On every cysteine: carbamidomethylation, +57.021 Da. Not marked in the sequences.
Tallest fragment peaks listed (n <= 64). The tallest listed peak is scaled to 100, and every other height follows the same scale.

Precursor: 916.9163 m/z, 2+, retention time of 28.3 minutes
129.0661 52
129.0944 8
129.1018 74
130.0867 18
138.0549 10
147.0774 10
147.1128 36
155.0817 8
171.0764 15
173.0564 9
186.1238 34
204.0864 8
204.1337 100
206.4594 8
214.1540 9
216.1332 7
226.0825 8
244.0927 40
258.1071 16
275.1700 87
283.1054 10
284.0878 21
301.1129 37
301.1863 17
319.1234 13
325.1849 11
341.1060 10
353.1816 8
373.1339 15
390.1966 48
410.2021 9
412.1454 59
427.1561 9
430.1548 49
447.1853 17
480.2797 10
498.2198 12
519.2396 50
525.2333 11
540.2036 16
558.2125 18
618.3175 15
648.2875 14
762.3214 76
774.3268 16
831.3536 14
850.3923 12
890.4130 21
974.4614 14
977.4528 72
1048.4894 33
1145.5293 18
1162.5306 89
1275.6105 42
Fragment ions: y1 +K = 147.1128; y2 +G = 204.1337; y3 +A = 275.1700; y4 +D = 390.1966; y5 +E = 519.2396; y6 +E = 648.2875; y7 +N = 762.3214; y8 +K = 890.4130; y9 +S = 977.4528; y10 +A = 1048.4894; y11 +N = 1162.5306; y12 +I = 1275.6105; b2 +GA = 129.0661; b3 +E = 258.1071; b5 +GD = 430.1548; b6 +Q = 558.2125; y1-18 = 129.1018; y1-17 = 130.0867; y2-18 = 186.1238; b5-18 = 412.1454; b6-18 = 540.2036; internal GD = 173.0564; internal SK = 216.1332; internal DQ = 244.0927; internal GDQ = 301.1129; internal NEE = 373.1339
Best match: GAEGDQINASKNEEDAGK
How sure: near certain, 99%
Calculated mass: 1831.8184 Da | Mass error: -0.2 ppm | Intensity explained: 77% | Source protein: Heterogeneous nuclear ribonucleoprotein A/B (HNRNPAB, Q99729) | Position in protein: 53-70 | Measured neutral mass: 1831.818 Da | Order not fixed by the main ion series: G1-A2, G4-D5

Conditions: Sample origin: Homo sapiens. The sample: material: colon mucosa biopsy; clinical group: rheumatoid arthritis, gastrointestinal healthy; method: label-free LC-MS/MS, Q Exactive Plus, positive DDA. MS2 fragmentation method: HCD.